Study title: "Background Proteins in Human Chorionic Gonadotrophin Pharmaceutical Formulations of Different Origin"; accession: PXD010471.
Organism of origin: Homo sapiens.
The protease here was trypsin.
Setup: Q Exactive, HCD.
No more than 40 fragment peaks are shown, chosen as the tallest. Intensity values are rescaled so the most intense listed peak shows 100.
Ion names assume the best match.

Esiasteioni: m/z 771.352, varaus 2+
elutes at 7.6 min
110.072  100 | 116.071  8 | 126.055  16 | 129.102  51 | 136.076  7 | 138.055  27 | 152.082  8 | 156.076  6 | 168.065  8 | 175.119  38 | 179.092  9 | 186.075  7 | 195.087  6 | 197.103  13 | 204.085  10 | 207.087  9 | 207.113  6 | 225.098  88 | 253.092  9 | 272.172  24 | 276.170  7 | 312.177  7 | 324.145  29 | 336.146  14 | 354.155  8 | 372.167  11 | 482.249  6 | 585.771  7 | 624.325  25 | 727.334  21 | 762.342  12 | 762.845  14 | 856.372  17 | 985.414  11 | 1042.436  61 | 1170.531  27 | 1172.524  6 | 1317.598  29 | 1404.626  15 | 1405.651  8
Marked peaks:
175.119	y_1
312.177	y_2
624.325	y_6
727.334	y_7
856.372	y_8
985.414	y_9
1042.436	y_10
1170.531	y_11
585.771	y_11++
1317.598	y_12
1404.626	y_13
225.098	b_2
372.167	b_3
207.087	b_2-H2O
354.155	b_3-H2O
482.249	b_4-H2O
197.103	a_2
762.342	prec-H2O++
276.170	int. FK
110.072	H immonium
762.845	prec-H2O++ isotope
Top hit: HSFKGEECPAGSHR
Match probability: 0.99
Competing matches: none found
Modifications: none | Chemical formula: C64H96N22O21S | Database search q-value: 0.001 | From protein: Tumor necrosis factor receptor superfamily member 10C (TNFRSF10C, O14798) | Protein positions: 46-59 | Organism: Homo sapiens | Residues the ladder does not order: P9-S12